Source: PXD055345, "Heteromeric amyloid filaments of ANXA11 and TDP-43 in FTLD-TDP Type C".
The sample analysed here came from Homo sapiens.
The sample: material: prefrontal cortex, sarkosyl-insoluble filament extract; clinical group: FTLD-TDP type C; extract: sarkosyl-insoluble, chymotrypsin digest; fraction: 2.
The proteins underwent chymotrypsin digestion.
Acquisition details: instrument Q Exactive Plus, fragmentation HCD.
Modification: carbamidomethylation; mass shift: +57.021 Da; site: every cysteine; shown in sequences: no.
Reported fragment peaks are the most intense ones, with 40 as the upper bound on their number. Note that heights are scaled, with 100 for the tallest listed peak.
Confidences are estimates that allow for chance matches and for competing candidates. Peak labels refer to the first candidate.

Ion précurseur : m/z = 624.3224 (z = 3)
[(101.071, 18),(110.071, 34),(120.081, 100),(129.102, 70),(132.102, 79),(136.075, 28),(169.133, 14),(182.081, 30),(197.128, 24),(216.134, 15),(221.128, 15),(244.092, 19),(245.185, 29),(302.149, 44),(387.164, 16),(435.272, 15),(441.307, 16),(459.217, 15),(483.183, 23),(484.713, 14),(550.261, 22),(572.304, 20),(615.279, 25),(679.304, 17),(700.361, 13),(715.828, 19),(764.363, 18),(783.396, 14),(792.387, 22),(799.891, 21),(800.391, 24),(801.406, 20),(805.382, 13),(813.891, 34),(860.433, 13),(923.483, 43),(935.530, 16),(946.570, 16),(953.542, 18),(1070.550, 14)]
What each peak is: 132.102 -> y1, 245.185 -> y2, 441.307 -> y4, 923.483 -> y8, 1070.550 -> y9, 216.134 -> b2, 459.217 -> b4, 572.304 -> b5, 700.361 -> b6, 801.406 -> b7, 715.828 -> b12²⁺, 764.363 -> b13²⁺, 813.891 -> b14²⁺, 783.396 -> b7-H2O, 805.382 -> b14-NH3²⁺, 169.133 -> int. PV-CO, 197.128 -> int. PV, 244.092 -> int. DQ, 483.183 -> int. SEEH, 101.071 -> imm. Q, 110.071 -> imm. H, 120.081 -> imm. F
Ranking:
  SKDQLQTFSEEHPVLL | 99%
PTMs: none | Elemental formula: C83H131N21O28 | Matched intensity: 58% | Cleavages seen: 10 of 15